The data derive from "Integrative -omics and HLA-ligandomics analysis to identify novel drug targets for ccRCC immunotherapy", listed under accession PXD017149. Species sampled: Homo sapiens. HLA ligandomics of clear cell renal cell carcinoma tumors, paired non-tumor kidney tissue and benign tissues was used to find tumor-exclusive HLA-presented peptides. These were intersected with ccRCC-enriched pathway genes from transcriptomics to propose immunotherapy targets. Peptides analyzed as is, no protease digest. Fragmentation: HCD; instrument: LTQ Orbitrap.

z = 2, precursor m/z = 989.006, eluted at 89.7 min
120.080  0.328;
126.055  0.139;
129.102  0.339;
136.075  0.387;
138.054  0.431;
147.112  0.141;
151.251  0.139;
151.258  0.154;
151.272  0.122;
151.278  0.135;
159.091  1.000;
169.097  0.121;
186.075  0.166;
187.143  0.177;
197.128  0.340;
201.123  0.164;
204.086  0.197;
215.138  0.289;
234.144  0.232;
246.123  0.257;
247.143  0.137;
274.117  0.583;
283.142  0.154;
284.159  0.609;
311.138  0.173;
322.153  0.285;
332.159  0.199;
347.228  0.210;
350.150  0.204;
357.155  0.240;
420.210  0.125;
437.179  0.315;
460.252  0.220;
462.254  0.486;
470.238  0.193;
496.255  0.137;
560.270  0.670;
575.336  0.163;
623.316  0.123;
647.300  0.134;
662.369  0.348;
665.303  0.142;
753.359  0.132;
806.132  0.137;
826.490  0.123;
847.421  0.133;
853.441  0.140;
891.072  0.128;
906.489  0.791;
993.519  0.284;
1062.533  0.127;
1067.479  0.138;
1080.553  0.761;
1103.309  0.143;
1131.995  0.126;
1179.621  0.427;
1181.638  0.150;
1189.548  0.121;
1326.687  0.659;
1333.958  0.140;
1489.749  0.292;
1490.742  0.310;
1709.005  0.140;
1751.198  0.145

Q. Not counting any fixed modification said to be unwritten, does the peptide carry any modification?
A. No modifications to list.

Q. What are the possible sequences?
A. LTSWYFVSSPFSLDLSK
P(correct): 99%

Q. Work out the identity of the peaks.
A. 120.080 = imm F; 129.102 = y1-H2O; 136.075 = imm Y; 147.112 = y1; 159.091 = imm W; 187.143 = a2; 197.128 = b2-H2O; 201.123 = SL internal; 215.138 = b2; 234.144 = y2; 246.123 = SW-CO internal; 247.143 = FV internal; 274.117 = SW internal; 283.142 = YF-CO internal; 284.159 = b3-H2O; 311.138 = YF internal; 322.153 = WY-CO internal; 332.159 = SPF internal; 347.228 = y3; 350.150 = WY internal; 437.179 = SWY internal; 462.254 = y4; 470.238 = b4-H2O; 560.270 = PFSLD internal; 575.336 = y5; 662.369 = y6; 906.489 = y8; 993.519 = y9; 1062.533 = y10-H2O; 1080.553 = y10; 1179.621 = y11; 1326.687 = y12; 1489.749 = y13; 1490.742 = y13 iso1

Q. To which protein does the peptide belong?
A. Complement C4-A (C4A, P0C0L4), residues 357 to 373; the same sequence is also encoded elsewhere (other genes: 1).

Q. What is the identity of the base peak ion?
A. That peak, m/z 159.091, is imm W: the immonium ion of tryptophan.

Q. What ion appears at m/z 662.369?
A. m/z 662.369: y6, the last 6 residues (SLDLSK), charge 1+.

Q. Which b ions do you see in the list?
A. b2.